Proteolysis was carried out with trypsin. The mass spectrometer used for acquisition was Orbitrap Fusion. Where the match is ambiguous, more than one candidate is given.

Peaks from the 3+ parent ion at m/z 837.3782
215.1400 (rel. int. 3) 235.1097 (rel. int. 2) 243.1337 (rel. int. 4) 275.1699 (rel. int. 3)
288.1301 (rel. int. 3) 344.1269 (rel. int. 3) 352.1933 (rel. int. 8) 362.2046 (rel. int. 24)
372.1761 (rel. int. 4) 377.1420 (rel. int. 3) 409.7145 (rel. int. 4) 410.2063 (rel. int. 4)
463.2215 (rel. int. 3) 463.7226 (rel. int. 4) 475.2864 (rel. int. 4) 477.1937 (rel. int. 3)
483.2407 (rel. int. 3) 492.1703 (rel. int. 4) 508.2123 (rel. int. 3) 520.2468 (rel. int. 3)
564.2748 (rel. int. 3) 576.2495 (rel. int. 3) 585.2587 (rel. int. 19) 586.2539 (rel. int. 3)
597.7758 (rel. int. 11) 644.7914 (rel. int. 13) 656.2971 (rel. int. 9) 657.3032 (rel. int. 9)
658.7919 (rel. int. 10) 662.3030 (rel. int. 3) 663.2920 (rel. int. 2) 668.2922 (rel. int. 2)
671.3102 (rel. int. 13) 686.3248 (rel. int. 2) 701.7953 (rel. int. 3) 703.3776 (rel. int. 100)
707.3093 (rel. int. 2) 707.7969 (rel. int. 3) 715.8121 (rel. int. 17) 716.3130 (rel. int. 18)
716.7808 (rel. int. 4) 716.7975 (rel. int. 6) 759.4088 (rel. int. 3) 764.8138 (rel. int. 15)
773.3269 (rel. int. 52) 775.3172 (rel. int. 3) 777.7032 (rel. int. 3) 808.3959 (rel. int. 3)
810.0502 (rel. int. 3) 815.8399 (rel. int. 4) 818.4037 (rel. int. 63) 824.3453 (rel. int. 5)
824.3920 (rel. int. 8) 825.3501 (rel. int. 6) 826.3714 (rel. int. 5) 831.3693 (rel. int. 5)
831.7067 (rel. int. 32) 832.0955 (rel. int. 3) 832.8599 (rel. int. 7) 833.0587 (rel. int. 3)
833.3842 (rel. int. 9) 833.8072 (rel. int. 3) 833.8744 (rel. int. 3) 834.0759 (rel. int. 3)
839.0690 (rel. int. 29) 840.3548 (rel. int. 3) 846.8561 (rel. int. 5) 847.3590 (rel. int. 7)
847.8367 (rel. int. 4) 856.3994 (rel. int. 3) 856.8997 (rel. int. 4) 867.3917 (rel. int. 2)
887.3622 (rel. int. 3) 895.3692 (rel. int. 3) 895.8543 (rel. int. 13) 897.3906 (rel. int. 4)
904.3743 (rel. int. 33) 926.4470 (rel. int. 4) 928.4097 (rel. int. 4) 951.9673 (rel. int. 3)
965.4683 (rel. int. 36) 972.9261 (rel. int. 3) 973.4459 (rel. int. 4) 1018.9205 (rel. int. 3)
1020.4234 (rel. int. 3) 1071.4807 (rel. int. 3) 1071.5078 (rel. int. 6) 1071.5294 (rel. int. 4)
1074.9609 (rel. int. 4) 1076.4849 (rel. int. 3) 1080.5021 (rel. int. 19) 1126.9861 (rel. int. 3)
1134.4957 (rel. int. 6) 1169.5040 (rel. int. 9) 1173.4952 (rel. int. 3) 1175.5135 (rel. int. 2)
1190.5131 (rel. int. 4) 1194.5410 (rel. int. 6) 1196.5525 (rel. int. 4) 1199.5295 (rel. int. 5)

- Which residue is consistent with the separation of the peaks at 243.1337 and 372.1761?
  The two peaks differ by 129.0424; this matches glutamate (E), residue mass 129.0426.

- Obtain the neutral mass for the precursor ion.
  Take the m/z, subtract 1.00728, multiply what remains by 3, and you get 2509.113 Da.

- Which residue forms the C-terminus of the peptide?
  Residue: lysine (K).

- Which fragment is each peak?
  275.1699,y2
362.2046,y3
475.2864,y4
703.3776,y6
352.1933,y6^2+
818.4037,y7
965.4683,y8
483.2407,y8^2+
1080.5021,y9
1194.5410,y10
597.7758,y10^2+
671.3102,y11^2+
1134.4957,y19^2+
243.1337,b2
372.1761,b3
656.2971,b5
824.3920,b7
463.2215,b8^2+
1169.5040,b10
585.2587,b10^2+
658.7919,b11^2+
715.8121,b12^2+
773.3269,b13^2+
846.8561,b14^2+
904.3743,b15^2+
1074.9609,b18^2+
662.3030,y11-18^2+
1190.5131,y20-17^2+
576.2495,b10-18^2+
764.8138,b13-17^2+
895.3692,b15-18^2+
895.8543,b15-17^2+
1173.4952,b20-18^2+
215.1400,a2
831.3693,prec-18^3+
831.7067,prec-17^3+
344.1269,internal-DPM
377.1420,internal-DFN
492.1703,internal-DFND
716.3130,b12^2+ isotope
847.3590,b14^2+ isotope

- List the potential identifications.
  IEEFHPATEDFNDFDPMLSQK [0.99]